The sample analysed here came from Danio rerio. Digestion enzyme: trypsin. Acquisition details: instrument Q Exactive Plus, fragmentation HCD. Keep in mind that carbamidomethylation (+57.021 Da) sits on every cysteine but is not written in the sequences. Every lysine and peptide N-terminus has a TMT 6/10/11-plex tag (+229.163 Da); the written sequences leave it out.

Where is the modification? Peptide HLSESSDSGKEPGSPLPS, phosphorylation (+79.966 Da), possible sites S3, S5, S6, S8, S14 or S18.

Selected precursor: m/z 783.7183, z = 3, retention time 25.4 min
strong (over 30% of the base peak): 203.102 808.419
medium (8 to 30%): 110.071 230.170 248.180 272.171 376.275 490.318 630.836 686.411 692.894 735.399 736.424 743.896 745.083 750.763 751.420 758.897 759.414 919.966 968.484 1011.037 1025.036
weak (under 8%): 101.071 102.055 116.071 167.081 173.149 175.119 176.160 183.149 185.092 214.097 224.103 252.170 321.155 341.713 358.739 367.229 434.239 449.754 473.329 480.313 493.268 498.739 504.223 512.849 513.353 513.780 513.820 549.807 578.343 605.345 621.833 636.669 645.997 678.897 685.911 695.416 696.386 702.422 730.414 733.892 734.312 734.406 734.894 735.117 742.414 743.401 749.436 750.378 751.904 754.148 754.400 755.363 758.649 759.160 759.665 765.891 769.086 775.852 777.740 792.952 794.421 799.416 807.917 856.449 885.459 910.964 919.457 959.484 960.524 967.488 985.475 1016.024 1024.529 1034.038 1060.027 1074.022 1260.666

There is a fit between y2 at 203.102 and b16++ at 1074.022 and S14, and none between y2 at 203.102 and b16++ at 1074.022 and S18. Localization to S14 is in line with b10++ at 743.896, b11++ at 808.419 and b13++ at 885.459; localization to S8 is not. Looking at b10++ at 743.896, b11++ at 808.419 and b7 at 985.475, the match is with S14, not with S6. The modification sits at S14, so the peptide is HLSESSDSGKEPGS[Phospho]PLPS.

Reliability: very high
Fragment matches: 203.102 y2, 808.419 b11++, 230.170 cleaved tag, 919.966 b14-H3PO4++, 1025.036 b16-H3PO4++, 968.484 b15-H3PO4++, 743.896 b10++, 110.071 immonium H, 985.475 b7, 799.416 b11-H2O++, 367.229 b1, 480.313 b2, 734.894 b10-H2O++, 1074.022 b16++, 102.055 immonium E, 696.386 b4, 885.459 b13++, 185.092 y2-H2O, 734.312 y7